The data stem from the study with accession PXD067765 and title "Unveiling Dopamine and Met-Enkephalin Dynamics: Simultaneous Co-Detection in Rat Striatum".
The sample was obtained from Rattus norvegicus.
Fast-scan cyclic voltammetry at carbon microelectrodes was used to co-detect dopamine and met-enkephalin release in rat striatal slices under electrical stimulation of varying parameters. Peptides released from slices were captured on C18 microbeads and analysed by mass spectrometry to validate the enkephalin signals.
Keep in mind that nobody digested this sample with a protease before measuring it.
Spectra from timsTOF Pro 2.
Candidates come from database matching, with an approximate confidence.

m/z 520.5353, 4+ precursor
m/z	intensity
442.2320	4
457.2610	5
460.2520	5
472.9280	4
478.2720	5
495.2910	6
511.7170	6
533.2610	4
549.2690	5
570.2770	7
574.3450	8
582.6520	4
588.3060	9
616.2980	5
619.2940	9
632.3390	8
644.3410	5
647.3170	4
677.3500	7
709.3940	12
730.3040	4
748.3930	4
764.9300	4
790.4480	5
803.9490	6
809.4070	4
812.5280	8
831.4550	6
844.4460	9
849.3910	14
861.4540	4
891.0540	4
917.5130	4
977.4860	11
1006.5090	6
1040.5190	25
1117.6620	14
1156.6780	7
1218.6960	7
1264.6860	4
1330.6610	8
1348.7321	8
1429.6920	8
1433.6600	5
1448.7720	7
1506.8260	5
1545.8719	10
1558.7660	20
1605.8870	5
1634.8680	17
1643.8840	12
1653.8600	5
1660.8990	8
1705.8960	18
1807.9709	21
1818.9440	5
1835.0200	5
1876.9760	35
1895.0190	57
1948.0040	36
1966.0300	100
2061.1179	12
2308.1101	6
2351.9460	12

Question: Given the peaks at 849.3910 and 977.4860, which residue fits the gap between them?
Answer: Delta = 128.0950; match: lysine (K) (residue mass 128.0950).

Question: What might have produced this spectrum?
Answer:
1. IASFDKAKLKKTETQEKN - 99%

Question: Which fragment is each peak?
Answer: y(5)+ 619.2940; y(16)+++ 632.3390; b(6)-H2O+ 644.3410; y(12)++ 709.3940; y(13)-NH3++ 764.9300; b(8)-NH3+ 844.4460; y(7)+ 849.3910; b(8)+ 861.4540; y(8)+ 977.4860; y(13)+ 1545.8719; y(14)-NH3+ 1643.8840; y(14)+ 1660.8990; y(15)+ 1807.9709; b(16)+ 1818.9440; y(16)-H2O+ 1876.9760; y(16)+ 1895.0190; y(17)-H2O+ 1948.0040; y(17)+ 1966.0300

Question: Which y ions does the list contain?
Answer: y5, y7, y8, y12, y13, y14, y15, y16 and y17.